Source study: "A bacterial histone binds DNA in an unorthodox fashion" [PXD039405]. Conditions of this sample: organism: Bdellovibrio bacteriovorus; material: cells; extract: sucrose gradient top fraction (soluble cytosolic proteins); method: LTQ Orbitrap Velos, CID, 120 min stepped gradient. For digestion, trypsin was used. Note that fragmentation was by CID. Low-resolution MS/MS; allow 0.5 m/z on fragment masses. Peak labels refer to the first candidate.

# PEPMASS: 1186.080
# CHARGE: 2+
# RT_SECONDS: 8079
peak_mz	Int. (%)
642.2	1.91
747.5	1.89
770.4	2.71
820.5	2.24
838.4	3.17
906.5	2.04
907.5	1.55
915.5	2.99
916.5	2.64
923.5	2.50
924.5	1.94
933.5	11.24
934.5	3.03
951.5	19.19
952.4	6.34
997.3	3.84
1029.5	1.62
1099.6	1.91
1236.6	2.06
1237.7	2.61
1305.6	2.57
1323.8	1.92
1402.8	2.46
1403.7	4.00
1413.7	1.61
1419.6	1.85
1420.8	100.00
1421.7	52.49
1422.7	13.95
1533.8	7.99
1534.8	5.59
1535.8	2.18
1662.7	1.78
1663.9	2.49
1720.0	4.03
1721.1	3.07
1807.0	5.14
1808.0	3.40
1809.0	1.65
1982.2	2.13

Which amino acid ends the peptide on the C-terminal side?
Residue: lysine (K).

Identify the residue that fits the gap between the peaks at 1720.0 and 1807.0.
A difference of 87.0 is observed; it matches serine (S), residue mass 87.0.

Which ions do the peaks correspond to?
m/z 1420.8: y13
m/z 1421.7: y13 13C
m/z 951.5: b9 or y8
m/z 933.5: y8-H2O or b9-H2O
m/z 1533.8: y14
m/z 1534.8: y14 13C
m/z 1807.0: y17
m/z 1720.0: y16
m/z 997.3: y18(2+)
m/z 1808.0: y17 13C
m/z 838.4: b8
m/z 1721.1: y16 13C
m/z 923.5: a9
m/z 820.5: b8-H2O
m/z 1236.6: y11
m/z 747.5: y6

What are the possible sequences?
AGYSWSGEIPSGLDGFELLNMK - probable

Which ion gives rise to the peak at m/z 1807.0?
The ion y17 gives the peak at m/z 1807.0; it corresponds to the last 17 residues (SGEIPSGLDGFELLNMK), charge 1+.

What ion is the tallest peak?
That's y13 at m/z 1420.8, in other words the last 13 residues (PSGLDGFELLNMK), charge 1+.

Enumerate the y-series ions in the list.
y6, y11, y13, y14, y16, y17 and y18.

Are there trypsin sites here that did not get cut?
None were missed.